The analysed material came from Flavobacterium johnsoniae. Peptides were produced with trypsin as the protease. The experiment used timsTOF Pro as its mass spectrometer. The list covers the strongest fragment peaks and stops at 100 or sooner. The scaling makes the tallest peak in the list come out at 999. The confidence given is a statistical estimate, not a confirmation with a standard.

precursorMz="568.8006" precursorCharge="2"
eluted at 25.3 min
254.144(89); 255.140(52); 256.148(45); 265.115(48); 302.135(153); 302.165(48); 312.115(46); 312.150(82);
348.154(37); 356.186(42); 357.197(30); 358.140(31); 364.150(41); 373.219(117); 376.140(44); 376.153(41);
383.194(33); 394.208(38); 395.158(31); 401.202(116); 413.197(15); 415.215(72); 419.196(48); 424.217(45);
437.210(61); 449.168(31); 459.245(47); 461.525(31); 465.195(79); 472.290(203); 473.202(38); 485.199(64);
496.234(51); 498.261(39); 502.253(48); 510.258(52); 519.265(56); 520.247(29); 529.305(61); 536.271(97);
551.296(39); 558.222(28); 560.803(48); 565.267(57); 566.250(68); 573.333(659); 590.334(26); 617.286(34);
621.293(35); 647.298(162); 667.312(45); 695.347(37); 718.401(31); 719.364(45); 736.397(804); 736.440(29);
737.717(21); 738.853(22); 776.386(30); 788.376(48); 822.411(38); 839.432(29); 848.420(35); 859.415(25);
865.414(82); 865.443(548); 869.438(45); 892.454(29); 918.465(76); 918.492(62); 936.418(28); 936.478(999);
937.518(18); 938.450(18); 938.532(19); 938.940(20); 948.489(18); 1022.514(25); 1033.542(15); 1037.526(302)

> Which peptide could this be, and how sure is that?
1) VTAEYTVTPR, firm

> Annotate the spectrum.
- internal TAE, 302.135
- internal AEY, 364.150
- y3, 373.219
- b4-H2O, 383.194
- b4, 401.202
- y7-H2O^2, 424.217
- internal TAEY, 465.195
- y4, 472.290
- y9-H2O^2, 510.258
- y9^2, 519.265
- y5, 573.333
- b6-H2O, 647.298
- y6-NH3, 719.364
- y6, 736.397
- y7-NH3, 848.420
- y8-H2O, 918.465
- y8, 936.478
- y9, 1037.526

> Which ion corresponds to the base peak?
The ion y8 gives the peak at m/z 936.478; it corresponds to the last 8 residues (AEYTVTPR), charge 1+.

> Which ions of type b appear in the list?
b4.